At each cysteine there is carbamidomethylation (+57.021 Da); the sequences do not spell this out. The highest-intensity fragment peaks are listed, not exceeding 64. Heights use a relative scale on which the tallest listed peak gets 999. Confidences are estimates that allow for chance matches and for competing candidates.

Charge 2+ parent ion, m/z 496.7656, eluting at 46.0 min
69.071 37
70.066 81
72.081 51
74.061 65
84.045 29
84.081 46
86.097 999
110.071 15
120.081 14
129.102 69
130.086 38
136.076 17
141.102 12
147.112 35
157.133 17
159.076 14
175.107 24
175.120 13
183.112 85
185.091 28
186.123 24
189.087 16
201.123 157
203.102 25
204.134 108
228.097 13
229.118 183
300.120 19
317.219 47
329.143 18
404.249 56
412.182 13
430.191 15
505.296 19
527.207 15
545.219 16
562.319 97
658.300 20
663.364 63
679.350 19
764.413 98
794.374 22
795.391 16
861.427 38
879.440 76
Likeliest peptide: IDTTGTSIGK (very strong)
PTMs: none
Calculated monoisotopic mass: 991.5186 Da
Bond coverage: 9 of 9
Source protein: glycine--tRNA ligase (LOC100810476, I1KZJ9)
Position in protein: 645-654
Species: Glycine max
Observed mass: 991.517 Da
Residues the ladder does not order: none
Marked peaks: 74.061 is imm T | 84.081 is imm K-NH3 | 86.097 is imm L/I | 129.102 is y1-H2O | 130.086 is y1-NH3 | 147.112 is y1 | 159.076 is internal TG | 175.107 is internal TT-CO | 185.091 is internal TT-H2O | 186.123 is y2-H2O | 189.087 is internal TS | 201.123 is a2 | 203.102 is internal TT | 204.134 is y2 | 229.118 is b2 | 317.219 is y3 | 404.249 is y4 | 505.296 is y5 | 562.319 is y6 | 658.300 is b7-H2O | 663.364 is y7 | 764.413 is y8 | 861.427 is y9-H2O | 879.440 is y9

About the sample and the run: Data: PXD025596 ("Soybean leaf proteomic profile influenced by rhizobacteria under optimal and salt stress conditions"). Organism: Glycine max. Experimental condition: material: leaf; setting: growth chamber, vermiculite; time: 28 days after planting. The peptides come from proteins digested with trypsin. For these measurements the instrument was Q Exactive HF.